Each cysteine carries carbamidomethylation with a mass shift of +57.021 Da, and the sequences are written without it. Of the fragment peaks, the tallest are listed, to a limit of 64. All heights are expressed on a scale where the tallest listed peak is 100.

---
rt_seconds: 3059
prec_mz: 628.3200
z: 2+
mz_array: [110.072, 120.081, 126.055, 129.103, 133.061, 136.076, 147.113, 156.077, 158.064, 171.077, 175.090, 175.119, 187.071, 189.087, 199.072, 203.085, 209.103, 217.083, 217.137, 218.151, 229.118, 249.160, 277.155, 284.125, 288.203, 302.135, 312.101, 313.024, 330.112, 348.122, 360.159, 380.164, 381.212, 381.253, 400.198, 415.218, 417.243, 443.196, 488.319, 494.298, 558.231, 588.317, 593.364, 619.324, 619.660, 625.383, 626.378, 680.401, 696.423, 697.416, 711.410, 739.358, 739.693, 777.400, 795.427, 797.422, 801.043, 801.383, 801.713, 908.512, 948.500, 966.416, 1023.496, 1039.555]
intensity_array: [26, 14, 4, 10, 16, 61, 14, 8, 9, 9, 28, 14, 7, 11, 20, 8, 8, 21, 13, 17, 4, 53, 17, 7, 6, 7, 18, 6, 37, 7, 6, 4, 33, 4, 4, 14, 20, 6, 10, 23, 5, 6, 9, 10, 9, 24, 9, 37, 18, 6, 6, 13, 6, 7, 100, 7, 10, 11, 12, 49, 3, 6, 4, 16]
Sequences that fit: {"ESMLDSVLYAK": 0.99}
PTMs: none; Elemental formula: C55H90N12O19S; Calculated monoisotopic mass: 1254.6166 Da; Mass error: +7.0 ppm; Explained intensity: 59%; Bonds covered: 9 of 10; Species: Homo sapiens; Precursor neutral mass: 1254.625 Da; Order not shown by the fragments: E1-S2
Matched peaks: 129.103 [y1-H2O]; 136.076 [imm(Y)]; 147.113 [y1]; 189.087 [a2]; 199.072 [b2-H2O]; 217.083 [b2]; 218.151 [y2]; 229.118 [internal LD]; 249.160 [internal LY-CO]; 277.155 [internal LY]; 284.125 [internal DSV-H2O]; 302.135 [internal DSV]; 330.112 [b3-H2O]; 348.122 [b3]; 360.159 [internal MLD]; 381.212 [y3]; 415.218 [internal LDSV]; 443.196 [b4-H2O]; 494.298 [y4]; 558.231 [b5-H2O]; 593.364 [y5]; 680.401 [y6]; 795.427 [y7]; 908.512 [y8]; 1039.555 [y9]

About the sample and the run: This one is from Homo sapiens. The peptide ions were fragmented by HCD.